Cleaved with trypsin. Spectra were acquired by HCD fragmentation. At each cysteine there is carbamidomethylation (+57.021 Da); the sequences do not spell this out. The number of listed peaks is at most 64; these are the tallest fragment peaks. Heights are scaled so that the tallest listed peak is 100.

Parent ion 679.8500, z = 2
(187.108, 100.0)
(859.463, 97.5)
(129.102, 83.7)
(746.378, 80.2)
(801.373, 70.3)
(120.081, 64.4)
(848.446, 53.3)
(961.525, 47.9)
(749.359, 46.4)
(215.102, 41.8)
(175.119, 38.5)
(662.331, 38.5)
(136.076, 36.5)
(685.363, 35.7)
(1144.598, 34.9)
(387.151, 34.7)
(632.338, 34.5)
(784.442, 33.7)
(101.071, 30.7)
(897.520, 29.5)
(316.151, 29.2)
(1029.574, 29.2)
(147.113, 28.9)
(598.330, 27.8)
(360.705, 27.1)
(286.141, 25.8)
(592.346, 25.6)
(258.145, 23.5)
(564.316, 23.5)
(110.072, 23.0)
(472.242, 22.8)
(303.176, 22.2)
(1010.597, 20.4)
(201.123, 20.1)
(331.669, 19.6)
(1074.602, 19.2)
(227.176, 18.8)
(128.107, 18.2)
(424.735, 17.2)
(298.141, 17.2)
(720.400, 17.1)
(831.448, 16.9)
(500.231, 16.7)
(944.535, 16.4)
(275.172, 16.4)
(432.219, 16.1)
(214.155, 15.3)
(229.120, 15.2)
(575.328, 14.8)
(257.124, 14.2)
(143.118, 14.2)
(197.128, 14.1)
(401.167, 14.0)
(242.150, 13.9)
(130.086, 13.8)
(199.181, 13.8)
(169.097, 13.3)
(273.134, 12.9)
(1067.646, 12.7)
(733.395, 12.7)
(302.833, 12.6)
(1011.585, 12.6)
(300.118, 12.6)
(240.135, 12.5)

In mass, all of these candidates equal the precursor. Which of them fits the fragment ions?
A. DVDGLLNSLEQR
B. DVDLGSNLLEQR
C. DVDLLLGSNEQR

Candidate A, DVDGLLNSLEQR. The matched b and y ions number 11 for A, 8 for B and 6 for C.

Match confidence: 99%
Annotated peaks: 175.12 y1, 303.18 y2, 432.22 y3, 632.34 y5, 746.38 y6, 859.46 y7, 1029.57 y9, 1144.60 y10, 215.10 b2, 387.15 b4, 500.23 b5, 187.11 a2, 472.24 a5, 286.14 int(DGL), 101.07 Q immonium
Another precursor seems to contribute: QLGPPVQQIILVSPM[+15.9949]GVSR, charge 3, m/z 679.05; its peaks: 242.15 b2, 592.35 b6, 662.33 y6, 720.40 b7, 749.36 y7, 1074.60 y10